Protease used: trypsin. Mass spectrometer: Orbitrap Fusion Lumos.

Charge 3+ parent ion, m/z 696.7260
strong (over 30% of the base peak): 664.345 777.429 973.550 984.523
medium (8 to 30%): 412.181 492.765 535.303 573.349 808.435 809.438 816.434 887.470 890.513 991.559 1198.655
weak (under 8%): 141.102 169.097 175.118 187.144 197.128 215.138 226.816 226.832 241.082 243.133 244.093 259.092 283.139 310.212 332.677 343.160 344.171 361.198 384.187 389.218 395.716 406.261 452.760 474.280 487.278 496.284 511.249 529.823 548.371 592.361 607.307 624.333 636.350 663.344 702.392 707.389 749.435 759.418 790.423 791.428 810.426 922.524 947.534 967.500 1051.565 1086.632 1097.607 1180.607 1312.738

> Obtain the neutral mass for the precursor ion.
The calculation (m/z − 1.00728) × 3 returns 2087.156 Da.

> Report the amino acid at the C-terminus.
That is arginine (R).

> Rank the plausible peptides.
[TMTpro]-TEELLTLPANEVLWR (very high, 99%)

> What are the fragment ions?
141.102: int PA-CO
169.097: int PA
175.118: y1
187.144: int LT-CO
197.128: int LT-H2O
215.138: int LT
241.082: int EE-H2O
243.133: int EL
244.093: int NE
259.092: int EE
283.139: int PAN
343.160: int NEV
344.171: y2-NH3
361.198: y2
406.261: b1
412.181: int PANE
474.280: y3
492.765: y8(2+)
511.249: int PANEV
535.303: b2
573.349: y4
624.333: int PANEVL
636.350: a3
664.345: b3
702.392: y5
749.435: a4
759.418: b4-H2O
777.429: b4
816.434: y6
887.470: y7
890.513: b5
967.500: y8-NH3
973.550: b6-H2O
984.523: y8
991.559: b6
1086.632: b7-H2O
1097.607: y9
1198.655: y10

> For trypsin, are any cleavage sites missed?
None were missed.

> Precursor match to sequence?
From the calculated m/z, 696.7269, an error of -1.2 ppm follows.